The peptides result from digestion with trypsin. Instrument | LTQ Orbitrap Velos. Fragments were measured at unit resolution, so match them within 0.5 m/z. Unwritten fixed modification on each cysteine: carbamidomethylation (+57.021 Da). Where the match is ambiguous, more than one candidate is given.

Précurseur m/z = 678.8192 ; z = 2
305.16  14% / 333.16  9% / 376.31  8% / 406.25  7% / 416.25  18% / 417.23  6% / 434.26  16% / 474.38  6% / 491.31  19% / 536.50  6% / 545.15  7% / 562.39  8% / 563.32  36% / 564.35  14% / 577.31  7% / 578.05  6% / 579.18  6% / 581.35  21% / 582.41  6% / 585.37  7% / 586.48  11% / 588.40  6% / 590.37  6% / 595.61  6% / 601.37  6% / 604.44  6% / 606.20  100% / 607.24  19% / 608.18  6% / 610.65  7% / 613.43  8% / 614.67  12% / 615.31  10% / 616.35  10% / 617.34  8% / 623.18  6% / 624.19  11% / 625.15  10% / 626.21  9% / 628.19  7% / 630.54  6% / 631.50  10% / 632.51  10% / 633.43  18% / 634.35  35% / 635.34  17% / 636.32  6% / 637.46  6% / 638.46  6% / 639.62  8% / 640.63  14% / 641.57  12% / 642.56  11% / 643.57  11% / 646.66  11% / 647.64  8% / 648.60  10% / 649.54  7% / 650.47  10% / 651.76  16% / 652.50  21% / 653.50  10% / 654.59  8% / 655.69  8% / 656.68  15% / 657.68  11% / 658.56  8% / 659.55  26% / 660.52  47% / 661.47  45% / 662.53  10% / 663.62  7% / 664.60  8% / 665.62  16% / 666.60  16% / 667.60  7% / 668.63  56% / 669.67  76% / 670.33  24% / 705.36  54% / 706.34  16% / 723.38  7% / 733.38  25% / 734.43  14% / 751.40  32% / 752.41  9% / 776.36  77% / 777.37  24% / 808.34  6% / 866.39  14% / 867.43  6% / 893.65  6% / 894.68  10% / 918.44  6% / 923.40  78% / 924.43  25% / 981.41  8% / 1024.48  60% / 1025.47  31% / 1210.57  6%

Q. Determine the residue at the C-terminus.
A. Lysine (K)

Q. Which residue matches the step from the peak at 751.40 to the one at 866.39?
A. The separation is 114.99, consistent with aspartate (D) at residue mass 115.03.

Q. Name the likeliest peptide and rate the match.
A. GAGFTFAVDDTQK
Posterior probability: 0.99

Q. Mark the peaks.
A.
mz,ion
606.20,y5
923.40,y8
776.36,y7
669.67,precursor-H2O++
1024.48,y9
705.36,y6
563.32,b6-H2O
634.35,b7-H2O
751.40,b8
1025.47,y9 13C
924.43,y8 13C
733.38,b8-H2O
777.37,y7 13C
581.35,b6
607.24,y5 13C
491.31,y4
416.25,b5-H2O
635.34,b7-H2O 13C
706.34,y6 13C
434.26,b5
734.43,b8-H2O 13C
866.39,b9
564.35,b6-H2O 13C
305.16,a4
586.48,y10++
650.47,y12++
333.16,b4
752.41,b8 13C
376.31,y3
981.41,b10
723.38,a8
406.25,a5
867.43,b9 13C
582.41,b6 13C

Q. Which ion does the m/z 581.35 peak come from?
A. You are looking at b6 at m/z 581.35, which corresponds to the first 6 residues (GAGFTF), charge 1+.

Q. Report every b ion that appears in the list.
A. b4, b5, b6, b8, b9 and b10.